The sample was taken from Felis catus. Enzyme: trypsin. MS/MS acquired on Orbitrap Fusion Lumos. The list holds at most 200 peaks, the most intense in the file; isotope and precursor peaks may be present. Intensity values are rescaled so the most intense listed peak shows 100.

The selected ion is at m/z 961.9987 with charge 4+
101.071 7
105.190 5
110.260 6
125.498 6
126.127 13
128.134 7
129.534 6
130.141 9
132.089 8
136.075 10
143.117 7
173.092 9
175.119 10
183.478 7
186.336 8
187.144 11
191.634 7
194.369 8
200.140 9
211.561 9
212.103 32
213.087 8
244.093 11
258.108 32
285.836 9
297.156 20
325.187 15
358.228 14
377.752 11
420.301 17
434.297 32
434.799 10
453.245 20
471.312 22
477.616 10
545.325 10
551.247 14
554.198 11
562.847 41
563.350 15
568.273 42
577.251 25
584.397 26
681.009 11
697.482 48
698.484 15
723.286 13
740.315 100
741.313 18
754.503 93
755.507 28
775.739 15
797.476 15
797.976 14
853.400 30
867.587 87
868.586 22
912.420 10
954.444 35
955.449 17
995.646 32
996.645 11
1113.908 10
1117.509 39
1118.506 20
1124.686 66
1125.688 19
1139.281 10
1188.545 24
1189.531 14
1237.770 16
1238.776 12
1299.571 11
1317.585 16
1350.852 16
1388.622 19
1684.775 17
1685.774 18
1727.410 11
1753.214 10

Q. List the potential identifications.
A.
* [TMT6plex]-QILLGIQELLNEPNIQDPAQAEAYTIYC[Carbamidomethyl]QNR: confident

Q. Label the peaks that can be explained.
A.
ion	m/z
y5	740.315
b5	754.503
b6	867.587
b8	1124.686
b4	697.482
int(PNIQD)	568.273
y8	1117.509
y7	954.444
int(QE)	258.108
b7	995.646
int(PN)	212.103
y6	853.400
b5+i	755.507
b3	584.397
y4	577.251
y9	1188.545
b6+i	868.586
b2	471.312
int(PAQ)	297.156
y8+i	1118.506
int(PNIQ)	453.245
b8+i	1125.688
y11	1388.622
y14+i	1685.774
y5+i	741.313
y7+i	955.449
y14	1684.775
b9	1237.770
b10	1350.852
y10	1317.585
b4+i	698.484
int(PNI)	325.187
b1	358.228
y5-NH3	723.286
tag reporter	126.127
b9+i	1238.776
b7+i	996.645
int(NE)	244.093
y10-H2O	1299.571
y1	175.119
imm Y	136.075
tag reporter	130.141
int(DP)	213.087
tag reporter	128.134
imm Q	101.071

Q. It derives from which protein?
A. UBC core domain-containing protein (A0ABI7WED8), residues 261 to 291; it is shared, with other genes numbering 2.

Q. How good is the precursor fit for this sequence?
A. With a calculated m/z of 961.9990, the error comes to -0.3 ppm.